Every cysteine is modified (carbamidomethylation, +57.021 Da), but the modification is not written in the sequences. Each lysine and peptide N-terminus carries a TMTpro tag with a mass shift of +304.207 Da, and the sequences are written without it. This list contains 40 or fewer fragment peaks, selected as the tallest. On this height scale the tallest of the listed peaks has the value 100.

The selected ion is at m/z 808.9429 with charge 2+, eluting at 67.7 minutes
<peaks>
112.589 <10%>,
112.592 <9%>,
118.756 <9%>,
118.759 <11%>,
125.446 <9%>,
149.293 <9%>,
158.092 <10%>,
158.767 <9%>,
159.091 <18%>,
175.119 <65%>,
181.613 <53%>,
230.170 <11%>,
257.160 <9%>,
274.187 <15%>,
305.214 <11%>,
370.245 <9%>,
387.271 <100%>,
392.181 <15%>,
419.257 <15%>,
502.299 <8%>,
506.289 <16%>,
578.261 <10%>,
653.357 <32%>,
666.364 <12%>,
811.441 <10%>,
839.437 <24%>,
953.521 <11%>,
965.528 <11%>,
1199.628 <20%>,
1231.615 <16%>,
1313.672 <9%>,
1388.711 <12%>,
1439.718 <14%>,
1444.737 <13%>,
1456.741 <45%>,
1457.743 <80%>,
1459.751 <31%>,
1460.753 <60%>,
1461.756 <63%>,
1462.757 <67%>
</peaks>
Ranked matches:
- NSFWIYDIVR, 99%
PTMs: only the fixed ones; Elemental formula: C71[13C]7H114N16[15N]2O19; Intensity explained: 38%; Bonds covered: 8 of 9; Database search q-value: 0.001; Protein match: Muskelin (MKLN1, Q9UL63); Position in protein: 546-555; Observed mass: 1615.871 Da
Labelled peaks:
m/z 158.092: y1-17
m/z 159.091: W immonium
m/z 175.119: y1
m/z 257.160: y2-17
m/z 274.187: y2
m/z 305.214: whole tag
m/z 370.245: y3-17
m/z 387.271: y3
m/z 392.181: int. IYD
m/z 419.257: b1
m/z 502.299: y4
m/z 506.289: b2
m/z 578.261: int. WIYD
m/z 653.357: b3
m/z 811.441: a4
m/z 839.437: b4

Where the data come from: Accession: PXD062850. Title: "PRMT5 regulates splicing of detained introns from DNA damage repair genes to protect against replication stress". Sample source (organism): Homo sapiens. Sample conditions: material: Merkel cell carcinoma cells. The enzyme used for digestion was trypsin. The peptide ions were fragmented by HCD; the mass spectrometer was Orbitrap Eclipse.